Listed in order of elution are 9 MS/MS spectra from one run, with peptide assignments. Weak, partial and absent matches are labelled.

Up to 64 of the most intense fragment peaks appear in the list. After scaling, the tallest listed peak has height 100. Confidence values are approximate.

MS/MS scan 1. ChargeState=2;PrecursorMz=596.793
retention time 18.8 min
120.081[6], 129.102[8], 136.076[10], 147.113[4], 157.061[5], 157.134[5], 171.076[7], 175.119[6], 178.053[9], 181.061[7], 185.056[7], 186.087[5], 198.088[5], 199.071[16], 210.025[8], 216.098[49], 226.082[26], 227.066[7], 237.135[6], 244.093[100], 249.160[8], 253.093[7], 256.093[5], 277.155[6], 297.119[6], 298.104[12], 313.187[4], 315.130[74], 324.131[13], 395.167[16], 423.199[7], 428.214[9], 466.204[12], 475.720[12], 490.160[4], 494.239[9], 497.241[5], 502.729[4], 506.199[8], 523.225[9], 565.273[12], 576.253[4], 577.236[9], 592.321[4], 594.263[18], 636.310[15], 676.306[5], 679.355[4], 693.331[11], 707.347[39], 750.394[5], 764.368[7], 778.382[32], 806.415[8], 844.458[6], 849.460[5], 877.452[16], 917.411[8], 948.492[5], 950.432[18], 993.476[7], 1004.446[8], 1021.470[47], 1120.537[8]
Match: AVADGDLEM(ox)VR picked at isotope +1 - 99%
Molecular formula: C48H82N14O19S; Monoisotopic mass: 1190.5601 Da; Explained intensity: 16%; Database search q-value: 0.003
Peak labels: 175.119 = y1, 778.382 = y6, 950.432 = y8, 475.720 = y8 2+, 1021.470 = y9, 1120.537 = y10, 1004.446 = y9-NH3, 502.729 = y9-NH3 2+

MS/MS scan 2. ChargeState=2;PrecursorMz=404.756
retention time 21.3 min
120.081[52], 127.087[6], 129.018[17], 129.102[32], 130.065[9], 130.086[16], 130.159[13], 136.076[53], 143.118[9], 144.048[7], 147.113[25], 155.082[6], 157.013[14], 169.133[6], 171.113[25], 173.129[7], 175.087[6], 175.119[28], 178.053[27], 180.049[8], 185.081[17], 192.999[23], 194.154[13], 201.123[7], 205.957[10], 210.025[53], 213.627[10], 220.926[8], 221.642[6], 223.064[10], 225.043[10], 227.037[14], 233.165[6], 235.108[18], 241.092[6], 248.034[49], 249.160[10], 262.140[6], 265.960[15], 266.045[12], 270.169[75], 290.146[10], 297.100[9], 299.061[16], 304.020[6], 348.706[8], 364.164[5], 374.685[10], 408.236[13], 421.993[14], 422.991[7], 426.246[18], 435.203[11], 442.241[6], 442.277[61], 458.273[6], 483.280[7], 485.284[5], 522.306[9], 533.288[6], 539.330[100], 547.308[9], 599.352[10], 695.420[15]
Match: LGVPPGRL - 95%
Molecular formula: C37H65N11O9; Monoisotopic mass: 807.4967 Da; Explained intensity: 28%; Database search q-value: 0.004
Peak labels: 442.277 = y4, 221.642 = y4 2+, 539.330 = y5, 270.169 = y5 2+, 695.420 = y7, 171.113 = b2, 522.306 = y5-NH3, 143.118 = a2, 408.236 = PPGR internal

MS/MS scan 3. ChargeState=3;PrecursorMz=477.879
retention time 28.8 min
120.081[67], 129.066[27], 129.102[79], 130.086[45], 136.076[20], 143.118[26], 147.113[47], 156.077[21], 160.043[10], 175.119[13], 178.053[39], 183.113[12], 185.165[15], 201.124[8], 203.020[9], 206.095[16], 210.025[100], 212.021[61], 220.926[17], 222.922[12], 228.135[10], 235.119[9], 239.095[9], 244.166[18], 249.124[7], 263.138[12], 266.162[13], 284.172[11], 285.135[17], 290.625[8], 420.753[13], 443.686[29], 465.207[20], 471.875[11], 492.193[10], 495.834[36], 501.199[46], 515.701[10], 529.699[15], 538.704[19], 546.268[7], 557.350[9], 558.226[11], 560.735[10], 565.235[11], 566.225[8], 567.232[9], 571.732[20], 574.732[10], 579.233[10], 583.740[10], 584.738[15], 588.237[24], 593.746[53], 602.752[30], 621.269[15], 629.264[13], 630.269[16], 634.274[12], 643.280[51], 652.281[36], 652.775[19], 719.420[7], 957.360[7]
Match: GAVASVTFDDFHK plus a calcium ion in place of two protons (+37.947 Da), site not determined - 90%
Peak labels: 147.113 = y1, 284.172 = y2, 546.268 = y4, 567.232 = y9 2+, 602.752 = y10 2+, 652.281 = y11 2+, 129.066 = b2, 228.135 = b3, 129.102 = y1-H2O, 130.086 = y1-NH3, 266.162 = y2-H2O, 558.226 = y9-H2O 2+, 593.746 = y10-H2O 2+, 643.280 = y11-H2O 2+, 471.875 = prec-H2O 3+, 120.081 = imm(F)

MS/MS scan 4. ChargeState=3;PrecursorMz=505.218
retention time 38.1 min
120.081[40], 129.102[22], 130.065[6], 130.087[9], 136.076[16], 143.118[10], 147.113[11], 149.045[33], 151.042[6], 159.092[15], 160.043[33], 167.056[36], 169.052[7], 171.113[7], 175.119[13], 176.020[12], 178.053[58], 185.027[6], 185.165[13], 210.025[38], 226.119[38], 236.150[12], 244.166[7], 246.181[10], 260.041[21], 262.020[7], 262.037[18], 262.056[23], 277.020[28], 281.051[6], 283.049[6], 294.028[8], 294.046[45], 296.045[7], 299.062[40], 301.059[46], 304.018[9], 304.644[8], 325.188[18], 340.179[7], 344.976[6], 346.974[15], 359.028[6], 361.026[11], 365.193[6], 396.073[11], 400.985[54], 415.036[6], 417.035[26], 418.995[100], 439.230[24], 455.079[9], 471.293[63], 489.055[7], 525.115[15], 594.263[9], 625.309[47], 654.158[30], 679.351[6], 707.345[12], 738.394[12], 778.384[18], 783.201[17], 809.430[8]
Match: VNEEEEFIPQVK and an iron(III) ion in place of three protons (+52.911 Da), position not fixed by the fragments - 90%
Peak labels: 147.113 = y1, 246.181 = y2, 471.293 = y4, 236.150 = y4 2+, 396.073 = b3, 525.115 = b4, 654.158 = b5, 783.201 = b6, 129.102 = y1-H2O, 130.087 = y1-NH3, 120.081 = imm(F)

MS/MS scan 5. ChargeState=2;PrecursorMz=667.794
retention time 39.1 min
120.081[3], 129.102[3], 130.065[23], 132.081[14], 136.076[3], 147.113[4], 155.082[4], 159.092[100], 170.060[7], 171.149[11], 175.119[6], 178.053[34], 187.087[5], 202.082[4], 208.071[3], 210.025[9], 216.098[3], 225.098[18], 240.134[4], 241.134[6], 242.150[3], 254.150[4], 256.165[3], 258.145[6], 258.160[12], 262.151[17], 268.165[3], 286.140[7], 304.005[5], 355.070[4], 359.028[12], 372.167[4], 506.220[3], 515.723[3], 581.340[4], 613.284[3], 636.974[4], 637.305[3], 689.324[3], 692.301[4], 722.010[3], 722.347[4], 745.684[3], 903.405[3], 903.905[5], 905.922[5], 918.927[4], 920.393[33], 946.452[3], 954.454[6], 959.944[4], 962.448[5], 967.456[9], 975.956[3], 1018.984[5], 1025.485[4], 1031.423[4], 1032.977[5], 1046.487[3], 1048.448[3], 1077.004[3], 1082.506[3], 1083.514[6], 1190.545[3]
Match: DGIQPMWEDSR picked at isotope +1 - 90%
Molecular formula: C56H84N16O20S; Monoisotopic mass: 1332.5769 Da; Explained intensity: 37%; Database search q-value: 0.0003
Peak labels: 175.119 = y1, 262.151 = y2, 506.220 = y4, 692.301 = y5, 920.393 = y7, 1048.448 = y8, 286.140 = b3, 1031.423 = y8-NH3, 515.723 = y8-H2O 2+, 258.145 = a3, 159.092 = imm(W)

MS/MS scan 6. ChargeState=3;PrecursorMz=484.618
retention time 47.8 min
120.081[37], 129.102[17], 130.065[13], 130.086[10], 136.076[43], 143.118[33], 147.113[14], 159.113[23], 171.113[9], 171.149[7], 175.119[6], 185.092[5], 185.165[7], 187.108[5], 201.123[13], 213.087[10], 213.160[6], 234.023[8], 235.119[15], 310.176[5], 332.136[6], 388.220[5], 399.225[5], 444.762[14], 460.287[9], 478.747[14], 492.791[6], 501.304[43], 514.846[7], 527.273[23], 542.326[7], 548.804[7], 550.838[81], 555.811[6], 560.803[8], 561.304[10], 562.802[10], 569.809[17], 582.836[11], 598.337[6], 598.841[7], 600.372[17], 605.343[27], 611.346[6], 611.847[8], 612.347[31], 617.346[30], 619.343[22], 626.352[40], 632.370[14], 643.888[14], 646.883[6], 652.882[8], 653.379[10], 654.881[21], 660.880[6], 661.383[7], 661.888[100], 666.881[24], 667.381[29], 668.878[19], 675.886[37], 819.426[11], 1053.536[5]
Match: QLLYLEKYRPK picked at isotope +1 - 40%; else Q(deam)LLYLEKYRPK - 5%
Peak labels for the first candidate: 147.113 = y1, 548.804 = y8 2+, 605.343 = y9 2+, 661.888 = y10 2+, 444.762 = b7 2+, 652.882 = b10 2+, 129.102 = y1-H2O, 130.086 = y1-NH3, 653.379 = y10-NH3 2+, 136.076 = imm(Y)

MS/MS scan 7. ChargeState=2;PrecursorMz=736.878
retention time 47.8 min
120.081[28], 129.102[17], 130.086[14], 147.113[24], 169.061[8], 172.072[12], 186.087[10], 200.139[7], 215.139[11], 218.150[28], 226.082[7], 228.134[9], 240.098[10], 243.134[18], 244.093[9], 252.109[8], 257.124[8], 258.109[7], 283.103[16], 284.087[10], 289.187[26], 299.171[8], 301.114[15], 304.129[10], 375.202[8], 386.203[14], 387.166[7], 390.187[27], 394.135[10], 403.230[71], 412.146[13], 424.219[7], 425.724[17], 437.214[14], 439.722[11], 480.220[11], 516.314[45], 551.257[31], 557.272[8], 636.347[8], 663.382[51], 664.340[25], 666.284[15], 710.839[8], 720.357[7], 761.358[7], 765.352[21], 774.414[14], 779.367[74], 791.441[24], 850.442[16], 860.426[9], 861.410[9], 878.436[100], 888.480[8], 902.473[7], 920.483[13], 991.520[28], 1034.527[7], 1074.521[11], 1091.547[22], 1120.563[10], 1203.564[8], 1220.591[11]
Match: no confident match

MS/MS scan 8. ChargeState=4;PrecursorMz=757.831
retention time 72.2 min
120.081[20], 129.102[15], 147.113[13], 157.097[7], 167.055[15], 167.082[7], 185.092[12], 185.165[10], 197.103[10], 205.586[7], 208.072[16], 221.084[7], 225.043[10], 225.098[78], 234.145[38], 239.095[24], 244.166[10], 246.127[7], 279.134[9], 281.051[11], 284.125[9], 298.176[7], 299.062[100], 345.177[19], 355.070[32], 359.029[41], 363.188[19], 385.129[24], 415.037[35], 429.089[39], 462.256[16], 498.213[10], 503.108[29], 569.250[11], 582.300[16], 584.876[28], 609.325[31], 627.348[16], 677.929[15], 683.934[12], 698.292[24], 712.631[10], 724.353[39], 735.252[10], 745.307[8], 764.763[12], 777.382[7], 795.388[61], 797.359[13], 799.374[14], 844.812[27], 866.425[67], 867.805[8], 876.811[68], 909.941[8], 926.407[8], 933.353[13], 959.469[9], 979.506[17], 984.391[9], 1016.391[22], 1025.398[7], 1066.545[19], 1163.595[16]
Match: SHC(cam)IAEVENDEM(ox)PADLPSLAADFVESK plus a potassium ion in place of a proton (+37.956 Da), site not determined - 90%
Peak labels: 147.113 = y1, 234.145 = y2, 363.188 = y3, 462.256 = y4, 609.325 = y5, 724.353 = y6, 795.388 = y7, 866.425 = y8, 979.506 = y9, 1066.545 = y10, 1163.595 = y11, 582.300 = y11 2+, 225.098 = b2, 385.129 = b3, 498.213 = b4, 569.250 = b5, 698.292 = b6, 797.359 = b7, 926.407 = b8, 735.252 = b12 2+, 876.811 = b15 2+, 933.353 = b16 2+, 1025.398 = b18 2+, 129.102 = y1-H2O, 345.177 = y3-H2O, 777.382 = y7-H2O, 867.805 = b15-H2O 2+, 1016.391 = b18-H2O 2+, 197.103 = a2, 157.097 = PS-CO internal, 167.082 = PS-H2O internal, 185.092 = PS internal, 284.125 = PAD internal, 298.176 = LPS internal, 120.081 = imm(F)

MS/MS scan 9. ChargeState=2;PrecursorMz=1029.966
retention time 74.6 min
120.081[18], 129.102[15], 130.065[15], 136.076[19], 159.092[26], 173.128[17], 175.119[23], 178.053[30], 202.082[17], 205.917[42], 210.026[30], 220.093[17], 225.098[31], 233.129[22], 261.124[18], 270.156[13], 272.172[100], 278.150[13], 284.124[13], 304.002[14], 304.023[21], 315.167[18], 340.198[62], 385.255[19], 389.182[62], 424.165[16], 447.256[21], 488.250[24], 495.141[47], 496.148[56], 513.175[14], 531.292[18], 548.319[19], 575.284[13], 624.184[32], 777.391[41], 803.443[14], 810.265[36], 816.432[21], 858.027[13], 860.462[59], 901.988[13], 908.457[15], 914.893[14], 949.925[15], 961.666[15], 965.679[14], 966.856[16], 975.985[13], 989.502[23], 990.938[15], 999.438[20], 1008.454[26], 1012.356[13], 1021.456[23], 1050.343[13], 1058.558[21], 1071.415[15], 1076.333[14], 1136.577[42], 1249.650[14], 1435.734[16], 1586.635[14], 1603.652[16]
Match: VVAGDEWLFEGPGTYIPR and an iron(III) ion in place of three protons (+52.911 Da), position not fixed by the fragments - 90%
Peak labels: 175.119 = y1, 272.172 = y2, 385.255 = y3, 548.319 = y4, 803.443 = y7, 860.462 = y8, 989.502 = y9, 1136.577 = y10, 1249.650 = y11, 1435.734 = y12, 495.141 = b5, 624.184 = b6, 810.265 = b7, 531.292 = y4-NH3, 1021.456 = prec-NH3 2+, 284.124 = EGP internal, 120.081 = imm(F), 136.076 = imm(Y), 159.092 = imm(W)

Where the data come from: Organism(s): Homo sapiens. Experimental condition: material: oocyte (single cell); time: germinal vesicle stage; treatment: none (immature). For digestion, trypsin was used. The instrument in this experiment was Q Exactive HF; ions were fragmented by HCD.